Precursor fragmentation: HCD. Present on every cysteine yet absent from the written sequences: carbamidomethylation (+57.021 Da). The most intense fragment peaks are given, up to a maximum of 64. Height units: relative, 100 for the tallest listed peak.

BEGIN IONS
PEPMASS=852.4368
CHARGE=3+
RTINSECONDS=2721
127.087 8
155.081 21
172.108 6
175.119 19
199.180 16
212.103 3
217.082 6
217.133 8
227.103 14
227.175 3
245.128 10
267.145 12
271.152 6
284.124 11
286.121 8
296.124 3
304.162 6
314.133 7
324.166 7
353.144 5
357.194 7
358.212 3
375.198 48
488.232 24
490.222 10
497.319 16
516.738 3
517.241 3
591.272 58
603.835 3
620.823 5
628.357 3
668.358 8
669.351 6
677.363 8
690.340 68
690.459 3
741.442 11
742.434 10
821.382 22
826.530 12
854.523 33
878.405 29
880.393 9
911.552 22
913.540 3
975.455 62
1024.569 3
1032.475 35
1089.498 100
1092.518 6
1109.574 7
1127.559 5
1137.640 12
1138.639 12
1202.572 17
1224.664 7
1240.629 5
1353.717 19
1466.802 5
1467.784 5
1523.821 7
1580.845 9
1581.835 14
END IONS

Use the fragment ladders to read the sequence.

A precursor at m/z 852.4368 with charge 3+ means a neutral mass of 2554.289 Da.

y-ion series, C-terminus onward, starting at 19.018 (water plus a proton):
y1 175.119: +156.101 = R
y2 304.162: +129.043 = E
y3 375.198: +71.036 = A
y4 490.222: +115.024 = D
y5 591.272: +101.050 = T
y6 690.340: +99.068 = V
y7 821.382: +131.042 = M
y8 878.405: +57.023 = G
y9 975.455: +97.050 = P
y10 1032.475: +57.020 = G
y11 1089.498: +57.023 = G
y12 1202.572: +113.074 = L/I
Gap between the last y ion and the whole peptide (MH+): 1352.72 = a gap (residues unknown)

b ladder, read from the N-terminal end, beginning with a proton (1.007):
b2 227.175: +226.168 = perhaps L/I + L/I
b4 497.319: +270.144 = possibly N + R (order not shown)
b6 741.442: +244.123 = possibly F + P, or L/I + M (order not shown)
b7 854.523: +113.081 = L/I
b8 911.552: +57.029 = G
b10 1137.640: +226.088 = possibly E + P (order not shown)
b11 1224.664: +87.024 = S
b12 1353.717: +129.053 = perhaps E
b13 1466.802: +113.085 = L/I
b14 1523.821: +57.019 = G
b15 1580.845: +57.024 = G

That gives (226.168 Da)(270.144 Da)(244.123 Da)LG(226.088 Da)S(129.053 Da)LGGPGMVTDAER; these steps do not settle the rest. L stands for leucine or isoleucine, which have the same mass.

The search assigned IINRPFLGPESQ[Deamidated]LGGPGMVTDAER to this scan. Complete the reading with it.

- II: calculated 226.168, observed 226.168
- NR: calculated 270.144, observed 270.144
- PF: calculated 244.121, observed 244.123
- PE: calculated 226.095, observed 226.088
- Q[Deamidated]: calculated 129.043, observed 129.053
The whole peptide comes to 2554.285 Da, against 2554.289 measured.

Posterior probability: 0.99
Identified fragments:
m/z 175.12: y1 +R
m/z 304.16: y2 +E
m/z 375.20: y3 +A
m/z 490.22: y4 +D
m/z 591.27: y5 +T
m/z 690.34: y6 +V
m/z 821.38: y7 +M
m/z 878.41: y8 +G
m/z 975.46: y9 +P
m/z 488.23: y9²⁺
m/z 1032.48: y10 +G
m/z 516.74: y10²⁺
m/z 1089.50: y11 +G
m/z 1202.57: y12 +L
m/z 227.18: b2 +II
m/z 497.32: b4 +NR
m/z 741.44: b6 +PF
m/z 854.52: b7 +L
m/z 911.55: b8 +G
m/z 1137.64: b10 +PE
m/z 1224.66: b11 +S
m/z 1353.72: b12 +Q[Deamidated]
m/z 677.36: b12²⁺
m/z 1466.80: b13 +L
m/z 1523.82: b14 +G
m/z 1580.85: b15 +G
m/z 603.84: b11-H2O²⁺
m/z 668.36: b12-H2O²⁺
m/z 199.18: a2
m/z 826.53: a7
m/z 127.09: int GP-CO
m/z 155.08: int GP
m/z 212.10: int GGP
m/z 217.08: int ES
m/z 217.13: int PF-CO
m/z 227.10: int PE
m/z 245.13: int PF
m/z 271.15: int NR
m/z 284.12: int GPE
m/z 286.12: int PGM
m/z 296.12: int PES-H2O
m/z 314.13: int PES
m/z 358.21: int PFL
m/z 517.24: y10²⁺ isotope
m/z 1138.64: b10 isotope
m/z 1581.84: b15 isotope